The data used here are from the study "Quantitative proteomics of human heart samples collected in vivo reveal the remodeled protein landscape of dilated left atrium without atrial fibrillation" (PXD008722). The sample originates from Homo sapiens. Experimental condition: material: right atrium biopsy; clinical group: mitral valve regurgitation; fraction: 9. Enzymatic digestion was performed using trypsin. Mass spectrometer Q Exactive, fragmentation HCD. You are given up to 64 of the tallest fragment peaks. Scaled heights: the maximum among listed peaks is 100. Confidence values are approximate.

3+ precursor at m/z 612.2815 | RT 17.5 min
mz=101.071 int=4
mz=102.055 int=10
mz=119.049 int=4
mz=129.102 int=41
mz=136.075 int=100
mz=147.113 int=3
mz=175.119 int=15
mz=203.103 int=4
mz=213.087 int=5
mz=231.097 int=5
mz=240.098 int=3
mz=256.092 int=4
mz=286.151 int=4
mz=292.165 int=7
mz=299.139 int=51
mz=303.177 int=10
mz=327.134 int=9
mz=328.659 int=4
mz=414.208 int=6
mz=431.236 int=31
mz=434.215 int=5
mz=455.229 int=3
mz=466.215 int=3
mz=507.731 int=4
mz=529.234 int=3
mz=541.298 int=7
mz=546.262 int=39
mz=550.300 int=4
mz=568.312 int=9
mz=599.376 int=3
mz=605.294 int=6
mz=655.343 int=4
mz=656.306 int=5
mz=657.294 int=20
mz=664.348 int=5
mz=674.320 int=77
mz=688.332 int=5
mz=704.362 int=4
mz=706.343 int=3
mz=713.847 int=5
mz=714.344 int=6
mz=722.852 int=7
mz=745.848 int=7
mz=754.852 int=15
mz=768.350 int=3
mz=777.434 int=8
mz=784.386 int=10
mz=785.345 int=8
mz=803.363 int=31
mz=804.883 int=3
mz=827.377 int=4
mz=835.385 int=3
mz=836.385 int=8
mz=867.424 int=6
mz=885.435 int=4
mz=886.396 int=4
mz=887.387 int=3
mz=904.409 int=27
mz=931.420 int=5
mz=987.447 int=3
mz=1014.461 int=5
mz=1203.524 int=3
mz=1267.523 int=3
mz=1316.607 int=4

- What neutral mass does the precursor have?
  1833.823 Da, obtained as 3 × (m/z − 1.00728).

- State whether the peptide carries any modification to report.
  Yes, modified as follows: oxidation on M7.

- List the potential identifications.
  YYKLSEM[+15.9949]TEQDQQR - confident

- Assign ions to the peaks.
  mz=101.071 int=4 [imm Q]
mz=102.055 int=10 [imm E]
mz=119.049 int=4 [?]
mz=129.102 int=41 [?]
mz=136.075 int=100 [imm Y]
mz=147.113 int=3 [?]
mz=175.119 int=15 [y1]
mz=203.103 int=4 [internal-TE-CO]
mz=213.087 int=5 [internal-TE-H2O]
mz=231.097 int=5 [internal-TE]
mz=240.098 int=3 [?]
mz=256.092 int=4 [?]
mz=286.151 int=4 [y2-NH3]
mz=292.165 int=7 [internal-YK]
mz=299.139 int=51 [a2]
mz=303.177 int=10 [y2]
mz=327.134 int=9 [b2]
mz=328.659 int=4 [y5-H2O²⁺]
mz=414.208 int=6 [y3-NH3]
mz=431.236 int=31 [y3]
mz=434.215 int=5 [?]
mz=455.229 int=3 [b3]
mz=466.215 int=3 [b7²⁺]
mz=507.731 int=4 [b8-H2O²⁺]
mz=529.234 int=3 [y4-NH3]
mz=541.298 int=7 [?]
mz=546.262 int=39 [y4]
mz=550.300 int=4 [b4-H2O]
mz=568.312 int=9 [b4]
mz=599.376 int=3 [?]
mz=605.294 int=6 [?]
mz=655.343 int=4 [b5]
mz=656.306 int=5 [y5-H2O]
mz=657.294 int=20 [y5-NH3]
mz=664.348 int=5 [?]
mz=674.320 int=77 [y5]
mz=688.332 int=5 [?]
mz=704.362 int=4 [?]
mz=706.343 int=3 [?]
mz=713.847 int=5 [?]
mz=714.344 int=6 [?]
mz=722.852 int=7 [y12-CH4SO²⁺]
mz=745.848 int=7 [y12-H2O²⁺]
mz=754.852 int=15 [y12²⁺]
mz=768.350 int=3 [?]
mz=777.434 int=8 [?]
mz=784.386 int=10 [b6]
mz=785.345 int=8 [y6-H2O]
mz=803.363 int=31 [y6]
mz=804.883 int=3 [?]
mz=827.377 int=4 [y13-H2O²⁺]
mz=835.385 int=3 [?]
mz=836.385 int=8 [y13²⁺]
mz=867.424 int=6 [b7-CH4SO]
mz=885.435 int=4 [?]
mz=886.396 int=4 [y7-H2O]
mz=887.387 int=3 [y7-NH3]
mz=904.409 int=27 [y7]
mz=931.420 int=5 [b7]
mz=987.447 int=3 [y8-CH4SO]
mz=1014.461 int=5 [b8-H2O]
mz=1203.524 int=3 [y10-CH4SO]
mz=1267.523 int=3 [y10]
mz=1316.607 int=4 [y11-CH4SO]

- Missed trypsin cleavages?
  n = 1; after K3.

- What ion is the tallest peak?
  The annotation at m/z 136.075 is imm Y, which stands for the immonium ion of tyrosine.